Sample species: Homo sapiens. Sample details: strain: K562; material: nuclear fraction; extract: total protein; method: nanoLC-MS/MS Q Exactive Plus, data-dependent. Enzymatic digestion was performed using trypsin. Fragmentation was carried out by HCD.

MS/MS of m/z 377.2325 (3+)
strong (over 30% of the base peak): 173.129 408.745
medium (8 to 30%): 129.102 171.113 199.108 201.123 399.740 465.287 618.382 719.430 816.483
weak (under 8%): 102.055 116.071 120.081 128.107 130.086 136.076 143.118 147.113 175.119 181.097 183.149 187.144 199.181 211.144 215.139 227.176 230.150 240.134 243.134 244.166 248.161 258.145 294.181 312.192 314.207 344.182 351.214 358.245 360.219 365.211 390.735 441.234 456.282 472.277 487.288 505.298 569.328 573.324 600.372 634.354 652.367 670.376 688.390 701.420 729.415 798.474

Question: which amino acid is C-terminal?
The residue is lysine (K).

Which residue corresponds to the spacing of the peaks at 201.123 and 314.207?
The two peaks differ by 113.084; this matches leucine or isoleucine (L/I), residue mass 113.084.

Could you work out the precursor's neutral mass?
The value is 1128.676 Da, the product of (m/z − 1.00728) and 3.

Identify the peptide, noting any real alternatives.
SLIPTLEKTK
P(correct): 0.99
Competing matches: none in contention

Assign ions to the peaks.
m/z 102.055: imm. E
m/z 116.071: y2-NH3 2+
m/z 129.102: y1-H2O
m/z 130.086: y1-NH3
m/z 147.113: y1
m/z 171.113: internal PT-CO
m/z 173.129: a2
m/z 181.097: internal PT-H2O
m/z 183.149: internal IP-CO
m/z 187.144: internal TL-CO
m/z 199.108: internal PT
m/z 199.181: internal LI-CO
m/z 201.123: b2
m/z 211.144: internal IP
m/z 215.139: internal TL
m/z 227.176: internal LI
m/z 230.150: y2-H2O
m/z 240.134: internal EK-H2O
m/z 243.134: internal LE
m/z 248.161: y2
m/z 258.145: internal EK
m/z 294.181: internal IPT-H2O
m/z 312.192: internal IPT
m/z 314.207: b3
m/z 344.182: internal TLE
m/z 351.214: y6-H2O 2+
m/z 358.245: y3-H2O
m/z 360.219: y6 2+
m/z 399.740: y7-H2O 2+
m/z 408.745: y7 2+
m/z 441.234: internal PTLE
m/z 456.282: y8-H2O 2+
m/z 465.287: y8 2+
m/z 472.277: internal TLEK
m/z 487.288: y4-H2O
m/z 505.298: y4
m/z 569.328: internal PTLEK
m/z 600.372: y5-H2O
m/z 618.382: y5
m/z 670.376: internal PTLEKT
m/z 701.420: y6-H2O
m/z 719.430: y6
m/z 798.474: y7-H2O
m/z 816.483: y7

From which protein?
Pumilio homolog 3 (PUM3, Q15397), residues 624 to 633.

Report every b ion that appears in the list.
b2 and b3.

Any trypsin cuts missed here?
Missed cleavages: 1; C-terminal to K8.

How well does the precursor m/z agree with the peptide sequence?
The deviation from the calculated m/z of 377.2324 is +0.2 ppm.